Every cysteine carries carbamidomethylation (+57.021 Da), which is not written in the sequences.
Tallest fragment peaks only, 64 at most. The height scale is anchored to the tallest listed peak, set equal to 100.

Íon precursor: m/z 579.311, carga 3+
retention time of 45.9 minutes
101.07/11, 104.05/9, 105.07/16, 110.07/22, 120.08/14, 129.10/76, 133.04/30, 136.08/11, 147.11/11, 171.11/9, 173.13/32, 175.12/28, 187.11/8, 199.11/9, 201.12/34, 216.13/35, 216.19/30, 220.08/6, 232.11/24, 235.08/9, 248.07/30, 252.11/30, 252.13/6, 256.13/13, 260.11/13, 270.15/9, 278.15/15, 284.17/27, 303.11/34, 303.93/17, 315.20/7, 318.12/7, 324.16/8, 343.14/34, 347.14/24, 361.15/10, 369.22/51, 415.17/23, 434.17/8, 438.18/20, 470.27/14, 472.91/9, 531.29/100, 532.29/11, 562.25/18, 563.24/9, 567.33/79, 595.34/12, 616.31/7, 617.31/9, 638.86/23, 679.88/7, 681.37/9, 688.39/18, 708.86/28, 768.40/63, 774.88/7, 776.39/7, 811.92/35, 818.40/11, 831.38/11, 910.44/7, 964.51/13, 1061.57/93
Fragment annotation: 175.12 is y1 +R, 369.22 is y3 +PP, 470.27 is y4 +T, 567.33 is y5 +P, 284.17 is y5²⁺, 681.37 is y6 +N, 768.40 is y7 +S, 964.51 is y9 +PV, 1061.57 is y10 +P, 531.29 is y10²⁺, 595.34 is y11²⁺ +K, 638.86 is y12²⁺ +S, 688.39 is y13²⁺ +V, 811.92 is y15²⁺ +SC, 201.12 is b2 +IS, 361.15 is b3 +C, 679.88 is y13-NH3²⁺, 343.14 is b3-H2O, 173.13 is a2, 171.11 is int(PT-CO), 187.11 is int(VS), 199.11 is int(PT), 216.13 is int(SK), 220.08 is int(SC-CO), 232.11 is int(CV-CO), 248.07 is int(SC), 260.11 is int(CV), 315.20 is int(VSK), 347.14 is int(SCV), 133.04 is Imm-C(cam)
Possible identities:
1) ISCVSKPPVSNPTPPR (99%)
Chemical formula: C75H126N22O23S; Calculated monoisotopic mass: 1734.9087 Da; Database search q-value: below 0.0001; Source protein: Dual specificity mitogen-activated protein kinase kinase 3 (Map2k3, O09110); Taxon: Mus musculus; Precursor neutral mass: 1734.911 Da; Residues whose order the peaks leave open: P8-V9

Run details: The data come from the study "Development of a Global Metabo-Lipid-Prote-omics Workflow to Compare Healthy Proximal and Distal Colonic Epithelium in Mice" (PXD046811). This sample is of Mus musculus origin. The sample: genotype: wild type; health: healthy. The peptides result from digestion with trypsin. Measured on Q Exactive HF-X (HCD).